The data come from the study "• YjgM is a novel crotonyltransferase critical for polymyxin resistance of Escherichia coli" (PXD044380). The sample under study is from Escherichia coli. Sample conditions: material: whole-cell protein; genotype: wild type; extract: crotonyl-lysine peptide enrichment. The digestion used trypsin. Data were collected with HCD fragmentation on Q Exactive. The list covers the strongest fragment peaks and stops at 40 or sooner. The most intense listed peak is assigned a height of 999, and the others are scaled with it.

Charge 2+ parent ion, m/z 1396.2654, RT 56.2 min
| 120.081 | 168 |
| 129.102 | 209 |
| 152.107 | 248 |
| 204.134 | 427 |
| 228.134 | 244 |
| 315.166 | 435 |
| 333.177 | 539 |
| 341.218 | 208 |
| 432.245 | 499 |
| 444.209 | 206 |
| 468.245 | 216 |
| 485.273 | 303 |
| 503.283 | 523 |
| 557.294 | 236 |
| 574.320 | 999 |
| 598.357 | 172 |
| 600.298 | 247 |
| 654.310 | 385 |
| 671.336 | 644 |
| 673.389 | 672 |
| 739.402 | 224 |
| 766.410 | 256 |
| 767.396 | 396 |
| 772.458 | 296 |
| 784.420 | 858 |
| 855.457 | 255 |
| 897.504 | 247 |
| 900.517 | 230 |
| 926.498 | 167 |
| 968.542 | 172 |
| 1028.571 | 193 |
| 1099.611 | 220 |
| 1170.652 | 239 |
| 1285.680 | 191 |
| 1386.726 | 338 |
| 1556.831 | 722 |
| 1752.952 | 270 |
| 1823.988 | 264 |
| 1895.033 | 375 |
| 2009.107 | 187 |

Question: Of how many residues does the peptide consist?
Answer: Peptide length = 28 residues.

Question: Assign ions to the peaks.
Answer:
m/z 204.134: y2+ +GK
m/z 333.177: y3+ +E
m/z 432.245: y4+ +V
m/z 503.283: y5+ +A
m/z 574.320: y6+ +A
m/z 673.389: y7+ +V
m/z 772.458: y8+ +V
m/z 900.517: y9+ +Q
m/z 1028.571: y10+ +Q
m/z 1099.611: y11+ +A
m/z 1170.652: y12+ +A
m/z 1285.680: y13+ +D
m/z 1386.726: y14+ +T
m/z 1556.831: y16+ +GL
m/z 1752.952: y17+ +K[+68.0262]
m/z 1823.988: y18+ +A
m/z 1895.033: y19+ +A
m/z 444.209: b5+
m/z 557.294: b6+ +L
m/z 671.336: b7+ +N
m/z 784.420: b8+ +I
m/z 897.504: b9+ +I
m/z 968.542: b10+ +A
m/z 129.102: y1-H2O+
m/z 315.166: y3-H2O+
m/z 485.273: y5-H2O+
m/z 654.310: b7-NH3+
m/z 766.410: b8-H2O+
m/z 767.396: b8-NH3+
m/z 228.134: internal-LN
m/z 341.218: internal-LNI

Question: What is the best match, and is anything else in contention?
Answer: LADSGLNIIAAK[+68.0262]GLTDAAQQVVAAVEGK
Estimated confidence: near certain
Next best: none

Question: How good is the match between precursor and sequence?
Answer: Computed m/z 1396.2636, giving +1.3 ppm error.

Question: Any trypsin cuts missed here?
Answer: None present.